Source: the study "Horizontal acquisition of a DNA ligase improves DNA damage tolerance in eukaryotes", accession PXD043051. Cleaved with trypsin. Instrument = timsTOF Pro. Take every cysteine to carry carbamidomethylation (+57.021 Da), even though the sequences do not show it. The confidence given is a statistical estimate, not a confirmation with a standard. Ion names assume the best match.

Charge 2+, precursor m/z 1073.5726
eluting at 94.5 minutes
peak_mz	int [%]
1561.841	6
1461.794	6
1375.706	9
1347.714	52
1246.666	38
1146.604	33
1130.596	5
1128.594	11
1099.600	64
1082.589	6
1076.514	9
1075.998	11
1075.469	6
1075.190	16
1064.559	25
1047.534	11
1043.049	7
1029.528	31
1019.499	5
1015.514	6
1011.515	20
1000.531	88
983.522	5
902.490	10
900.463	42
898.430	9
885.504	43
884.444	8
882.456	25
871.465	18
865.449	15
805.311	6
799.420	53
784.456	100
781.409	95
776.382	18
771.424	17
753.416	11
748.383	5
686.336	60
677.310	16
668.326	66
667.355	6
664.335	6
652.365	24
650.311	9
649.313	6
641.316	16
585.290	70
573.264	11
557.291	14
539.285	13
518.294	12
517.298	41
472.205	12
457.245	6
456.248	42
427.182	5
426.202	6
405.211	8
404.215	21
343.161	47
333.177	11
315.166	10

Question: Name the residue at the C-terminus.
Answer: That is lysine (K).

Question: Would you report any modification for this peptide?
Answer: No reportable modification.

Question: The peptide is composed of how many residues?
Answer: The peptide has 20 residues.

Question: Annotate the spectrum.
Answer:
315.166,a3
333.177,y3
343.161,b3
404.215,y4
456.248,b4
517.298,y5
557.291,a5
585.290,b5
668.326,b6-H2O
686.336,b6
771.424,a7
781.409,b7-H2O
784.456,y8
799.420,b7
882.456,b8-H2O
885.504,y9
900.463,b8
902.490,y17^2
1000.531,y10
1029.528,b9-H2O
1047.534,b9
1064.559,prec-H2O^2
1099.600,y11
1128.594,b10-H2O
1146.604,b10
1246.666,y12
1347.714,y13
1561.841,y15

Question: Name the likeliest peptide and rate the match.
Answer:
- NDILETITFVDTPGILAGEK, almost certain